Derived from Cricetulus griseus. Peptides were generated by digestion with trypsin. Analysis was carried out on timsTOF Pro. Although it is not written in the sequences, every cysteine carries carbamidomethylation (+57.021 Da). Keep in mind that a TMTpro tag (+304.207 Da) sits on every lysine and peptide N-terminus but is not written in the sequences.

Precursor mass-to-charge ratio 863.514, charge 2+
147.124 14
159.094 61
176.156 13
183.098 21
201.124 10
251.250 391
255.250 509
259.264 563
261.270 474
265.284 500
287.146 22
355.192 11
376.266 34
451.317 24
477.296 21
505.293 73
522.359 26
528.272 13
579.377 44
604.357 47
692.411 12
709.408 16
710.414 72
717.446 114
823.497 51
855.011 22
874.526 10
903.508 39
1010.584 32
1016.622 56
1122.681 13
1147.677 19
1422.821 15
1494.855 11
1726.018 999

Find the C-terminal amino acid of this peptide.
The residue is lysine (K).

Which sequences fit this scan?
AEVLWLMGAK
ID confidence: very strong, 99%

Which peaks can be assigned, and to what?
{"imm. W": 159.094, "y1": 451.317, "a2": 477.296, "b2": 505.293, "y2": 522.359, "y3": 579.377, "b3": 604.357, "y4-H2O": 692.411, "y4": 710.414, "b4": 717.446, "y5": 823.497, "p-NH3++": 855.011, "b5": 903.508, "b6": 1016.622, "y7": 1122.681, "p": 1726.018}